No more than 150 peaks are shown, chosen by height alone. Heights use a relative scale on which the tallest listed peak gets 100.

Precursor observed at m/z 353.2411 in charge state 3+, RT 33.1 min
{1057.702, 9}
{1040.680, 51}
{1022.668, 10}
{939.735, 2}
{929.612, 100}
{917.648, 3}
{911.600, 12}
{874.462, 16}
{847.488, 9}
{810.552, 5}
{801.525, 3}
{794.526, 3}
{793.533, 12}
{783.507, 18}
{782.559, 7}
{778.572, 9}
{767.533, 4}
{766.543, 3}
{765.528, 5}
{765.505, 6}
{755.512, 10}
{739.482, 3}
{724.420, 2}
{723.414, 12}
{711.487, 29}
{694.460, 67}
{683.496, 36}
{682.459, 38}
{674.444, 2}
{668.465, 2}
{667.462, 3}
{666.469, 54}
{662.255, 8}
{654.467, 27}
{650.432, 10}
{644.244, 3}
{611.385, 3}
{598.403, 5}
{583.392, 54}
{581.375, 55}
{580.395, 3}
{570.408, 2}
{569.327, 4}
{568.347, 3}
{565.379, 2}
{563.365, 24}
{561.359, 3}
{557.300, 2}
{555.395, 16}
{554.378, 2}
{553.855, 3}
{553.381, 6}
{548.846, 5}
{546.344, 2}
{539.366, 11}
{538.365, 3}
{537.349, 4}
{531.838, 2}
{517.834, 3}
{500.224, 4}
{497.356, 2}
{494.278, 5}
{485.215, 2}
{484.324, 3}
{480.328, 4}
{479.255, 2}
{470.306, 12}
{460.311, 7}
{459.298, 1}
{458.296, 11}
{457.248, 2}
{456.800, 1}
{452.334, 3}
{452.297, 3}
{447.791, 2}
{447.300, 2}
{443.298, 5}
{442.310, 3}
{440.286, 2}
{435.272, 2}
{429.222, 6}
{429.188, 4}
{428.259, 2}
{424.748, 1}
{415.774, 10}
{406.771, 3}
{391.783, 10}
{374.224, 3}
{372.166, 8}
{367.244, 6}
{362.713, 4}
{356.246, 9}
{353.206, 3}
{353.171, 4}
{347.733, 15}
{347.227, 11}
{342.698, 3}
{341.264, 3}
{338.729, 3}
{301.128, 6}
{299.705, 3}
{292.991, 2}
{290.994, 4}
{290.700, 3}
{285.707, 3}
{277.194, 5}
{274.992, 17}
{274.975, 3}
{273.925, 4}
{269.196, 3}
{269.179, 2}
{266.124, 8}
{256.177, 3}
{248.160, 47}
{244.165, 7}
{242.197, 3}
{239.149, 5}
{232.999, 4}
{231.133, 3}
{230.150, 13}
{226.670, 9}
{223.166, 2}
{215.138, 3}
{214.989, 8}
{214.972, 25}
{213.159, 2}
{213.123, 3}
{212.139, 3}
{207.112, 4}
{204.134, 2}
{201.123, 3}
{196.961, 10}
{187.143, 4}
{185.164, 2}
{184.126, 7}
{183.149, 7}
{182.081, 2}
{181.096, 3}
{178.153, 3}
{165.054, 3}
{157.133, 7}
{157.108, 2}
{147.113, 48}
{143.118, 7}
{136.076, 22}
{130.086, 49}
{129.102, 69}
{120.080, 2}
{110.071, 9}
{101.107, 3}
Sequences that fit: {"KVRITLVTK": 0.99}
Elemental formula: C48H92N14O12; Mass error: -0.4 ppm; Share of listed intensity explained: 46%; Bonds covered: 8 of 8; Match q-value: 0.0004; Protein match: Proto-oncogene c-Rel (REL, Q04864); Species: Homo sapiens; Neutral mass: 1056.701 Da; Order not shown by the fragments: none
Ion assignments:
- 929.612: y8
- 129.102: y1-H2O
- 694.460: b6-NH3
- 581.375: b5-NH3
- 130.086: y1-NH3
- 147.113: y1
- 248.160: y2
- 683.496: a6
- 711.487: b6
- 347.733: b6-NH3²⁺
- 230.150: y2-H2O
- 911.600: b8
- 793.533: b7-NH3
- 470.306: internal VRIT
- 347.227: y3
- 415.774: y7²⁺
- 356.246: b6²⁺
- 1057.702: prec
- 184.126: b3-NH3²⁺
- 782.559: a7
- 460.311: y4
- 367.244: b3-NH3
- 598.403: b5
- 810.552: b7
- 480.328: b4-NH3
- 290.700: b5-H2O²⁺
- 299.705: b5²⁺
- 231.133: y2-NH3
- 580.395: b5-H2O
- 561.359: y5
- 406.771: y7-H2O²⁺
- 484.324: internal RITL
- 101.107: a1
- 674.444: y6
- 447.791: b8-NH3²⁺
- 497.356: b4
- 570.408: a5
- 447.300: b8-H2O²⁺
- 456.800: y8-NH3²⁺

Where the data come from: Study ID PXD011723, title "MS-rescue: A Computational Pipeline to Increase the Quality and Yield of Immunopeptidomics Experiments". The material is from Homo sapiens. Digestion: none; peptides measured without protease treatment. These spectra were measured on Orbitrap Fusion Lumos.